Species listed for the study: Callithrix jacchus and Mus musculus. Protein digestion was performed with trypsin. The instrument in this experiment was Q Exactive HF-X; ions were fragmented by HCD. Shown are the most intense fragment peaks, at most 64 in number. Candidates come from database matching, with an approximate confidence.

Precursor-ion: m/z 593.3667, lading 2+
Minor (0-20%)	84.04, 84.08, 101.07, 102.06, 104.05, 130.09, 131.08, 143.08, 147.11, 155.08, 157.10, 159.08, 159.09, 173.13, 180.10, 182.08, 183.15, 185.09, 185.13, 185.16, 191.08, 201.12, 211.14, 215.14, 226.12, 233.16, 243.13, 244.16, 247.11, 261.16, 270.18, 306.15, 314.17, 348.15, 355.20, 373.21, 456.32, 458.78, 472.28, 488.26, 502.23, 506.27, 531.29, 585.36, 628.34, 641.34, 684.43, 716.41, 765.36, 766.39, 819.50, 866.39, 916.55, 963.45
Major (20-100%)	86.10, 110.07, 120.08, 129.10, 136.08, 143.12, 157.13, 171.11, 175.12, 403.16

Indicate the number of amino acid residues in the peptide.
The peptide is 11 residues long.

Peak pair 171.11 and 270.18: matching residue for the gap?
The spacing comes out at 99.07. That corresponds to valine (V), residue mass 99.07.

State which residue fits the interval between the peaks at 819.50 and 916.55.
A gap of 97.05 fits proline (P), residue mass 97.05.

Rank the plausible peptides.
AVVPSYIPLVK, 99%

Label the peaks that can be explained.
y1 147.11
y4 456.32
y7 819.50
y8 916.55
y8^2+ 458.78
b2 171.11
b3 270.18
y1-H2O 129.10
y1-NH3 130.09
a2 143.12
int(PSY) 348.15
Imm-K-NH3 84.08
Imm-L/I 86.10
Imm-Y 136.08

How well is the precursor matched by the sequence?
That is an error of +1.6 ppm, since the calculated m/z is 593.3657.

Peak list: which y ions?
y1, y4, y7 and y8.

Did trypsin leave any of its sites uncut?
There are none.

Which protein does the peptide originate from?
Oxygen-dependent coproporphyrinogen-III oxidase, mitochondrial (CPOX, A0A8I3VYR3, Callithrix jacchus), residues 359 to 369.